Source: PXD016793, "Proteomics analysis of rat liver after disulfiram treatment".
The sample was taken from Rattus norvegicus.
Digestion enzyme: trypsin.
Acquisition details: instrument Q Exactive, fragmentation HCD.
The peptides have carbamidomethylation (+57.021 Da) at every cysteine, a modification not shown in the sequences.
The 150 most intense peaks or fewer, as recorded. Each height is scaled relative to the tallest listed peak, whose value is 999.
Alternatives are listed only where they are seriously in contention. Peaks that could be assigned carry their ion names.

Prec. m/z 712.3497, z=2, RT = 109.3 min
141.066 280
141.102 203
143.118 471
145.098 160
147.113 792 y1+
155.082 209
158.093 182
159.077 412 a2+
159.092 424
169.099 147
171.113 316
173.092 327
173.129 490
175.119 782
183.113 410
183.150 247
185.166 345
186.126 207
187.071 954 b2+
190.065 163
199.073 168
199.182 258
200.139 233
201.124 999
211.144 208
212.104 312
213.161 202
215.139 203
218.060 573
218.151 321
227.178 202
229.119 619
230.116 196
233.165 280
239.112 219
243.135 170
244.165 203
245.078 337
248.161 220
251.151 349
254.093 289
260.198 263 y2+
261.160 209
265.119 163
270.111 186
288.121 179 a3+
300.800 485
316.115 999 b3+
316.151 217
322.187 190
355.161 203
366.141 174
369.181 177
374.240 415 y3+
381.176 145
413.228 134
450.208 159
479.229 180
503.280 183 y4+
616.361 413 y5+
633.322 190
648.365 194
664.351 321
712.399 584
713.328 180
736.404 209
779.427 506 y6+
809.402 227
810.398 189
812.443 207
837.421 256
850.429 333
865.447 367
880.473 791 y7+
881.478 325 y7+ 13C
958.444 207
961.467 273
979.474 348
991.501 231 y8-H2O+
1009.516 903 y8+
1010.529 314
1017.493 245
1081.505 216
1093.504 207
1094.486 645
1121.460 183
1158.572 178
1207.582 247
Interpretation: ADEVETYLENLK
Confidence: 99%
Close rivals: none close
Calculated mass: 1422.6878 Da; Share of listed intensity explained: 26%; Bonds covered: 10 of 11; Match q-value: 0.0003; Source protein: Transmembrane protein 87A (Predicted) (Tmem87a, A6HPI7); Residues: 135-146; Protein's organism: Rattus norvegicus; Order taken from the database: A1-D2